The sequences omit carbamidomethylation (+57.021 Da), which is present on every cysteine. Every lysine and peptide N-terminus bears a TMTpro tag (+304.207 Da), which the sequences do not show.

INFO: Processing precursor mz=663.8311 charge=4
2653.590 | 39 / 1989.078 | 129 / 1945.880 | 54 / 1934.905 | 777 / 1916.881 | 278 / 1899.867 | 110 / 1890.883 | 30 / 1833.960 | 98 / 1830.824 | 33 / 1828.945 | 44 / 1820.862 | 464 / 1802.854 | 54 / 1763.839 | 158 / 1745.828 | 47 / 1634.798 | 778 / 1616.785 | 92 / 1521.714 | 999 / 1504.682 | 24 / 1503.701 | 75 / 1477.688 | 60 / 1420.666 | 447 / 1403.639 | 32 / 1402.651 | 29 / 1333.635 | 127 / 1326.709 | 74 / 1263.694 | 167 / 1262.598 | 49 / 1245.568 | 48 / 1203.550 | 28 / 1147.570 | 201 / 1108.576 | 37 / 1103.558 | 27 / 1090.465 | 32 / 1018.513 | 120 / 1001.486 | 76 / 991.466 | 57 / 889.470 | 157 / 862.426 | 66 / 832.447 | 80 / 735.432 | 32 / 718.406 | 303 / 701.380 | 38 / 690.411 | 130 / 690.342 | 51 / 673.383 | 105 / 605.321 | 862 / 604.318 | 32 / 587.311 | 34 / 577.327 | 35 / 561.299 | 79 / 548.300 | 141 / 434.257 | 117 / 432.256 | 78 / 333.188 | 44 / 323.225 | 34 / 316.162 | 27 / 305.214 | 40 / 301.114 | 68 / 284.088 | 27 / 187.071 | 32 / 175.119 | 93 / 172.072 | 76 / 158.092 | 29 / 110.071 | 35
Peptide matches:
1. ENGINGELTSADRETAEEVSAR, probability 99%
Modifications: only the fixed ones
Molecular formula: C101[13C]7H179N31[15N]2O44
Monoisotopic mass: 2651.2959 Da
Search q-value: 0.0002
From protein: Microtubule-associated protein 2 (Map2, P15146)
Location: 72-93
Observed mass: 2651.295 Da
Peaks accounted for: 175.119: y1, 333.188: y3, 432.256: y4, 561.299: y5, 690.342: y6, 862.426: y8, 991.466: y9, 1147.570: y10, 1262.598: y11, 1333.635: y12, 1420.666: y13, 1521.714: y14, 1634.798: y15, 1763.839: y16, 1820.862: y17, 1934.905: y18, 434.257: b1, 548.300: b2, 605.321: b3, 718.406: b4, 832.447: b5, 889.470: b6, 1018.513: b7, 158.092: y1-NH3, 316.162: y3-NH3, 1245.568: y11-NH3, 1402.651: y13-H2O, 1403.639: y13-NH3, 1503.701: y14-H2O, 1504.682: y14-NH3, 1616.785: y15-H2O, 1745.828: y16-H2O, 1802.854: y17-H2O, 1916.881: y18-H2O, 587.311: b3-H2O, 701.380: b4-NH3, 1001.486: b7-NH3, 577.327: a3, 690.411: a4, 172.072: int(NG), 187.071: int(GE), 301.114: int(NGE), 305.214: intact tag

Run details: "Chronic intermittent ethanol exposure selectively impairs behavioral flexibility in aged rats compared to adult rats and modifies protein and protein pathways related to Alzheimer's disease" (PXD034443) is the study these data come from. Sample from Rattus norvegicus. Sample conditions: material: hippocampus; time: young adult (8 weeks old at start); tmt mix: ethanol gavage and water gavage rats; fraction: 2. The digesting enzyme was trypsin. The spectra were recorded on Q Exactive HF.